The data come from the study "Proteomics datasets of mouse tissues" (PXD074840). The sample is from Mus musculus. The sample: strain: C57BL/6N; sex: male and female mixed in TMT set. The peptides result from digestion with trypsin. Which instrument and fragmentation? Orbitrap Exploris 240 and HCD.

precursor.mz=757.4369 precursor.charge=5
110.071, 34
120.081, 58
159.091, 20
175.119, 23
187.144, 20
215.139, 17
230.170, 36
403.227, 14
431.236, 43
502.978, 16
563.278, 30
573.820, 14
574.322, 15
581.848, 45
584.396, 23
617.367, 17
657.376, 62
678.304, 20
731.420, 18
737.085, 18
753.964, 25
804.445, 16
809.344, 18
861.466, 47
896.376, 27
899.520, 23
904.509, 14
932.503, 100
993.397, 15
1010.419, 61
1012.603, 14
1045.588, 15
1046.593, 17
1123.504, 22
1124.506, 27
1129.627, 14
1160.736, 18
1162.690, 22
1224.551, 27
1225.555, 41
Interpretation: [TMT6plex]-AAVLWELHK[TMT6plex]PFTIEDIEVAPPK[TMT6plex]AHEVR
Conf.: 90%
Chemical formula: C168[13C]12H283N40[15N]3O45; Precursor error: -0.3 ppm; Share of listed intensity explained: 37%; Bonds covered: 10 of 26; Order taken from the database: A1-L4, W5-E6, H8-K9, P10-D15, E17-V18, P20-H24, E25-V26
What each peak is:
175.119  y1
403.227  y3
1162.690  y8
581.848  y8++
617.367  y9++
731.420  y11++
584.396  b4
899.520  b6
1012.603  b7
753.964  b9++
502.978  b9+++
737.085  b15+++
110.071  Imm-H
120.081  Imm-F
159.091  Imm-W
230.170  whole tag
Further peaks fit a co-eluting peptide: [TMT6plex]-AELNFGAITLNSMDATSER (3+), giving y5 563.278, b4 657.376, y6 678.304, b5 804.445, y7 809.344, b6 861.466, y8 896.376, b7 932.503, y9 1010.419, b8 1045.588, y10 1123.504, y11 1224.551